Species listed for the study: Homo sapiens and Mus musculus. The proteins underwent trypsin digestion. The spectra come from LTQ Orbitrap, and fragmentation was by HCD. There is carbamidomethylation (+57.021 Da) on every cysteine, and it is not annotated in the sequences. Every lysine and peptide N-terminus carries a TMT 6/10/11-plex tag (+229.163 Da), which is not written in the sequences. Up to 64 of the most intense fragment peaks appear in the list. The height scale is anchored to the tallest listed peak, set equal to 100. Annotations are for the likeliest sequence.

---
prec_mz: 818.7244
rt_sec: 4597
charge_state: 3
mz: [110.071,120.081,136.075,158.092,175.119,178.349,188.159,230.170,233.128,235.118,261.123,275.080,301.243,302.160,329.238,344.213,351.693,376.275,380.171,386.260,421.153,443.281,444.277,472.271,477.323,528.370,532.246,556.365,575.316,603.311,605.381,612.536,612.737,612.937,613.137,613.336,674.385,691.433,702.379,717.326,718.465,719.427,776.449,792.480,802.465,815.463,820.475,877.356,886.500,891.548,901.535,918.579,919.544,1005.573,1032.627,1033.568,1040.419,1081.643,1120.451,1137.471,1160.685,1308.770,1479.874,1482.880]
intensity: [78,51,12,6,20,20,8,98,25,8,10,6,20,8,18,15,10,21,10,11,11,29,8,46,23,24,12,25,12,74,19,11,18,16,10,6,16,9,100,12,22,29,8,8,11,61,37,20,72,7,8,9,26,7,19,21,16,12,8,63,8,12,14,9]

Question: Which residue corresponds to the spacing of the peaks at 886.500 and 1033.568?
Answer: The match is phenylalanine (F): gap 147.068, residue mass 147.068.

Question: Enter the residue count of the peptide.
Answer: The peptide has 20 residues.

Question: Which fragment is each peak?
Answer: 110.07: imm H, 120.08: imm F, 136.08: imm Y, 158.09: y1-NH3, 175.12: y1, 230.17: cleaved tag, 233.13: PY-CO internal, 235.12: HP internal, 261.12: PY internal, 275.08: CN internal, 344.21: b1, 421.15: PYC internal, 444.28: a2, 472.27: b2, 532.25: y6, 575.32: a3, 603.31: b3, 674.39: a4, 702.38: b4, 717.33: y8, 815.46: b5, 877.36: y9, 886.50: b6, 1005.57: a7, 1033.57: b7, 1040.42: y10, 1120.45: y11-NH3, 1137.47: y11

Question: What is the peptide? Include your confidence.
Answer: NQMVIAFFHPYCNAGGGGER (prob. 0.99)
Another precursor seems to contribute: VGGIYTVLQTK [z=2] - 376.28: y1, 386.26: b2, 443.28: b3, 477.32: y2, 556.37: b4, 605.38: y3, 718.47: y4, 719.43: b5, 820.48: b6, 918.58: y6, 919.54: b7, 1032.63: b8, 1081.64: y7, 1160.69: b9, 1308.77: y10